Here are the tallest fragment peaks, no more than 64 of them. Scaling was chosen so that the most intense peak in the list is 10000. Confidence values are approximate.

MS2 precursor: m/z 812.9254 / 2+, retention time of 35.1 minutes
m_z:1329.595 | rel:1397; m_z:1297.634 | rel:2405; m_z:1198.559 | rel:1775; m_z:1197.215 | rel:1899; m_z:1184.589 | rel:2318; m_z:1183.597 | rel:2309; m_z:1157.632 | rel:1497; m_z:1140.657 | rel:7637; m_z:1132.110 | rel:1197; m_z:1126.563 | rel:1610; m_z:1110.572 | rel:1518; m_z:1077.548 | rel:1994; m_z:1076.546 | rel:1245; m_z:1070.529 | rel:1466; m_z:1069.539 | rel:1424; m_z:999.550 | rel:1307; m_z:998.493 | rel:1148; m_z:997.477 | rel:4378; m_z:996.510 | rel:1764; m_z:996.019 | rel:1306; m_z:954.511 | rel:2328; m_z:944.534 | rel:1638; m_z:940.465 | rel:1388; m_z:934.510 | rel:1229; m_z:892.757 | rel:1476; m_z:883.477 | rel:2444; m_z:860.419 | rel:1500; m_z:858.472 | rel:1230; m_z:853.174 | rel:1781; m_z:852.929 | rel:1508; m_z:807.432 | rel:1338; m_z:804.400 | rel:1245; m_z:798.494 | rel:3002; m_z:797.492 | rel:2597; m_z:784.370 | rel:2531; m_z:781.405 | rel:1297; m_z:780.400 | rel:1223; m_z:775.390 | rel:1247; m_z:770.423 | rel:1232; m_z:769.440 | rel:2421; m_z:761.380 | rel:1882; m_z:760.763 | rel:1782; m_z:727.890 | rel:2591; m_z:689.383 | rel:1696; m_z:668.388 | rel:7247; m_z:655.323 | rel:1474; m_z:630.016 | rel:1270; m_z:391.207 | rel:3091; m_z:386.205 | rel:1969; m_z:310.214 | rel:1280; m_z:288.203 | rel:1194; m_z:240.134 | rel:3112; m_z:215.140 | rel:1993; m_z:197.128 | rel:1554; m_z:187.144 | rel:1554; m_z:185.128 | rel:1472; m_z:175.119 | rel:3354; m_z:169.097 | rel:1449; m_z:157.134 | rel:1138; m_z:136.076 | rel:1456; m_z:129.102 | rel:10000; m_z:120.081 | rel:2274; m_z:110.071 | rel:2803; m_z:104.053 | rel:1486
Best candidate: LTLNGGDANTPPWLR (prob. 0.99)
PTMs: none; Elemental formula: C72H113N21O22; Precursor mass error: -0.4 ppm; Bonds covered: 11 of 14; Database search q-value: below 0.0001; Stretches of unproven order: L1-T2, P11-W13
Assigned peaks:
m_z:1329.595 | rel:1397 | ann:unknown; m_z:1297.634 | rel:2405 | ann:y_12; m_z:1198.559 | rel:1775 | ann:unknown; m_z:1197.215 | rel:1899 | ann:unknown; m_z:1184.589 | rel:2318 | ann:unknown; m_z:1183.597 | rel:2309 | ann:y_11; m_z:1157.632 | rel:1497 | ann:unknown; m_z:1140.657 | rel:7637 | ann:unknown; m_z:1132.110 | rel:1197 | ann:unknown; m_z:1126.563 | rel:1610 | ann:y_10; m_z:1110.572 | rel:1518 | ann:unknown; m_z:1077.548 | rel:1994 | ann:unknown; m_z:1076.546 | rel:1245 | ann:unknown; m_z:1070.529 | rel:1466 | ann:unknown; m_z:1069.539 | rel:1424 | ann:y_9; m_z:999.550 | rel:1307 | ann:unknown; m_z:998.493 | rel:1148 | ann:unknown; m_z:997.477 | rel:4378 | ann:unknown; m_z:996.510 | rel:1764 | ann:unknown; m_z:996.019 | rel:1306 | ann:unknown; m_z:954.511 | rel:2328 | ann:y_8; m_z:944.534 | rel:1638 | ann:unknown; m_z:940.465 | rel:1388 | ann:unknown; m_z:934.510 | rel:1229 | ann:unknown; m_z:892.757 | rel:1476 | ann:unknown; m_z:883.477 | rel:2444 | ann:y_7; m_z:860.419 | rel:1500 | ann:unknown; m_z:858.472 | rel:1230 | ann:unknown; m_z:853.174 | rel:1781 | ann:unknown; m_z:852.929 | rel:1508 | ann:unknown; m_z:807.432 | rel:1338 | ann:unknown; m_z:804.400 | rel:1245 | ann:prec-17^2+; m_z:798.494 | rel:3002 | ann:unknown; m_z:797.492 | rel:2597 | ann:unknown; m_z:784.370 | rel:2531 | ann:unknown; m_z:781.405 | rel:1297 | ann:unknown; m_z:780.400 | rel:1223 | ann:unknown; m_z:775.390 | rel:1247 | ann:unknown; m_z:770.423 | rel:1232 | ann:unknown; m_z:769.440 | rel:2421 | ann:y_6; m_z:761.380 | rel:1882 | ann:unknown; m_z:760.763 | rel:1782 | ann:unknown; m_z:727.890 | rel:2591 | ann:unknown; m_z:689.383 | rel:1696 | ann:unknown; m_z:668.388 | rel:7247 | ann:y_5; m_z:655.323 | rel:1474 | ann:unknown; m_z:630.016 | rel:1270 | ann:unknown; m_z:391.207 | rel:3091 | ann:unknown; m_z:386.205 | rel:1969 | ann:internal TLNG; m_z:310.214 | rel:1280 | ann:b_3-18; m_z:288.203 | rel:1194 | ann:y_2; m_z:240.134 | rel:3112 | ann:unknown; m_z:215.140 | rel:1993 | ann:b_2; m_z:197.128 | rel:1554 | ann:b_2-18; m_z:187.144 | rel:1554 | ann:a_2; m_z:185.128 | rel:1472 | ann:unknown; m_z:175.119 | rel:3354 | ann:y_1; m_z:169.097 | rel:1449 | ann:unknown; m_z:157.134 | rel:1138 | ann:unknown; m_z:136.076 | rel:1456 | ann:unknown; m_z:129.102 | rel:10000 | ann:unknown; m_z:120.081 | rel:2274 | ann:unknown; m_z:110.071 | rel:2803 | ann:unknown; m_z:104.053 | rel:1486 | ann:unknown

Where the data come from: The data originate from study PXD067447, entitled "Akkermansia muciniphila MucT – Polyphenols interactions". The biological source of the sample is Akkermansia muciniphila ATCC BAA-835. Conditions of this sample: strain: MucT (ATCC BAA-835); material: cells; medium: basal medium; treatment: vehicle control; time: 12 h. Protease for the digest: trypsin. Fragmentation was carried out by HCD, with Orbitrap Exploris 480 as the instrument.